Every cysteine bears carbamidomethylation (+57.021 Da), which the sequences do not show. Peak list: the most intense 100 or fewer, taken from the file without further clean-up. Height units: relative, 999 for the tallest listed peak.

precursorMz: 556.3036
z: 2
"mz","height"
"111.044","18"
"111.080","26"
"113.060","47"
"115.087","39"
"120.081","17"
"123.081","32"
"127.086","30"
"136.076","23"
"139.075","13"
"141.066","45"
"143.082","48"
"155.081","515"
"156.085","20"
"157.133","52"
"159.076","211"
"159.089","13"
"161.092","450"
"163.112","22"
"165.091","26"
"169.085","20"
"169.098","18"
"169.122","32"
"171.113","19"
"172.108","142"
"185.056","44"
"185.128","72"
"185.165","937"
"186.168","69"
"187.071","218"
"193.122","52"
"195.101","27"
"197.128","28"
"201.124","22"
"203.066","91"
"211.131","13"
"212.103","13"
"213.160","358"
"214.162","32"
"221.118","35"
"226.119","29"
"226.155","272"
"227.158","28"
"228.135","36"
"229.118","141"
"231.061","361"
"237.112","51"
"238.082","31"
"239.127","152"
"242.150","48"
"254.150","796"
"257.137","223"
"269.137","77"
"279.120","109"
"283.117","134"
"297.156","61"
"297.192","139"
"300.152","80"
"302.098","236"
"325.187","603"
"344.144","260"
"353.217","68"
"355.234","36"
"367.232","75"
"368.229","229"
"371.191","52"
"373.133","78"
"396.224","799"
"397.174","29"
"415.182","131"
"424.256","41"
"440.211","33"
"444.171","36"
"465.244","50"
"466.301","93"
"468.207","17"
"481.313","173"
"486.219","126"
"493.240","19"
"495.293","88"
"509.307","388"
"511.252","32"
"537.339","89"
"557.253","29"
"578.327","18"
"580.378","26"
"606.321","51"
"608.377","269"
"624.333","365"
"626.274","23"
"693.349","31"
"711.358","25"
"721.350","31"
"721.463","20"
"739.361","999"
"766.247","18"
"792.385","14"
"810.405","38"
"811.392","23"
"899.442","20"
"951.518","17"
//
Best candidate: VLPGVAALDDAA
Chance of being right: 99%
PTMs: none | Theoretical neutral mass: 1110.5921 Da | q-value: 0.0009 | Precursor neutral mass: 1110.593 Da | Residues the ladder does not order: V1-L2, P3-G4
Ion assignments: 185.165 = a2, 396.224 = int(PGVAA), 254.150 = int(PGV), 325.187 = int(PGVA), 161.092 = y2, 509.307 = int(PGVAAL), 213.160 = b2, 608.377 = b7, 344.144 = int(LDD), 302.098 = int(DDA), 415.182 = int(ALDD), 486.219 = y5-18, 466.301 = b5, 537.339 = b6, 300.152 = int(ALD), 373.133 = y4-18, 367.232 = b4, 186.168 = a2 13C, 371.191 = int(AALD), 242.150 = int(VAA), 143.082 = y2-18, 355.234 = int(VAAL), 228.135 = int(GVA), 214.162 = b2 13C, 580.378 = a7, 721.463 = b8, 899.442 = y10, 951.518 = b10

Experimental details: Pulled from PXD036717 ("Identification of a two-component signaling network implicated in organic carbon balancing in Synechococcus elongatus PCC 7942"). The sample under study is from Synechococcus elongatus PCC 7942 = FACHB-805. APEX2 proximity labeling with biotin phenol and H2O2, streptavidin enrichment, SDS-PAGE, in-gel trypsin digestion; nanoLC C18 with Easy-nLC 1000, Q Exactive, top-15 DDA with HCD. Sample details: strain: PCC 7942; material: cells; genotype: sucrose export strain (CscB-SPS); extract: streptavidin-enriched biotinylated proteins; comparison: ManS-APEX2 bait versus parent strain without fusion. Proteins were digested with trypsin. The instrument in this experiment was Q Exactive. Fragment peaks have been charge-reduced to 1+ wherever their charge could be determined.